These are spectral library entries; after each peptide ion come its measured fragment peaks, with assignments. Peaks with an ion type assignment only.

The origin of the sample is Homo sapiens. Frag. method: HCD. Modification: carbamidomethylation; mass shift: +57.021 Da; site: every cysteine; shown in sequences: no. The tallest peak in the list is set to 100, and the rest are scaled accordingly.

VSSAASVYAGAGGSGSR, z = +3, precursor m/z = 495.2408
101.071 [21] (internal-AG-CO)
129.066 [19] (internal-AG)
136.075 [94] (imm Y)
159.076 [3] (internal-SA)
159.112 [13] (a2)
175.118 [10] (y1)
187.107 [17] (b2)
194.600 [4] (y4-H2O(2+))
207.112 [9] (internal-YA-CO)
212.103 [3] (internal-SAA-H2O)
230.112 [2] (internal-SAA)
235.107 [6] (internal-YA)
251.620 [7] (y6-H2O(2+))
256.128 [4] (b3-H2O)
292.129 [3] (internal-YAG)
302.143 [3] (y3-NH3)
317.145 [8] (internal-SSAA)
319.171 [9] (y3)
406.202 [14] (y4)
463.225 [32] (y5)
485.237 [15] (b6-H2O)
502.236 [4] (y6-H2O)
520.246 [100] (y6)
584.303 [12] (b7-H2O)
591.281 [24] (y7)
602.310 [8] (b7)
630.290 [8] (y8-H2O)
648.303 [73] (y8)
719.339 [37] (y9)
747.359 [3] (b8-H2O)
765.369 [3] (b8)
882.409 [11] (y10)
Match confidence: high, 99%

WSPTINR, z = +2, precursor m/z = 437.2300
159.092 [27] (imm W)
171.113 [5] (internal-PT-CO)
175.119 [12] (y1)
181.097 [2] (internal-PT-H2O)
187.144 [6] (internal-TI-CO)
197.129 [3] (internal-TI-H2O)
199.107 [4] (internal-PT)
215.139 [5] (internal-TI)
246.124 [10] (a2)
272.136 [4] (y2-NH3)
274.118 [9] (b2)
289.162 [8] (y2)
300.677 [45] (y5(2+))
402.246 [14] (y3)
485.283 [2] (y4-H2O)
503.294 [32] (y4)
582.336 [5] (y5-H2O)
583.322 [6] (y5-NH3)
600.347 [100] (y5)
687.379 [26] (y6)
Match confidence: fairly high, 90%

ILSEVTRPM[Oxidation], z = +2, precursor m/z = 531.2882
166.054 [2] (y1)
173.129 [1] (internal-LS-CO)
183.114 [4] (internal-LS-H2O)
189.088 [8] (internal-SE-CO)
199.073 [3] (internal-SE-H2O)
199.109 [5] (y2-CH4SO)
199.181 [100] (a2)
201.124 [8] (internal-LS)
217.082 [15] (internal-SE)
227.176 [32] (b2)
254.163 [1] (internal-RP)
258.157 [4] (internal-TR)
263.107 [22] (y2)
296.198 [3] (b3-H2O)
298.141 [4] (internal-SEV-H2O)
312.157 [4] (internal-LSE-H2O)
314.209 [5] (b3)
316.152 [6] (internal-SEV)
330.167 [3] (internal-LSE)
355.211 [3] (y3-CH4SO)
357.225 [1] (internal-VTR)
419.209 [7] (y3)
425.241 [3] (b4-H2O)
429.235 [2] (internal-LSEV)
456.258 [8] (y4-CH4SO)
520.257 [32] (y4)
555.328 [12] (y5-CH4SO)
601.320 [1] (y5-H2O)
619.326 [30] (y5)
684.370 [7] (y6-CH4SO)
730.358 [1] (y6-H2O)
748.368 [10] (y6)
771.401 [52] (y7-CH4SO)
799.476 [1] (b7)
817.390 [5] (y7-H2O)
835.401 [63] (y7)
884.484 [1] (y8-CH4SO)
948.487 [4] (y8)
Match confidence: high, 99%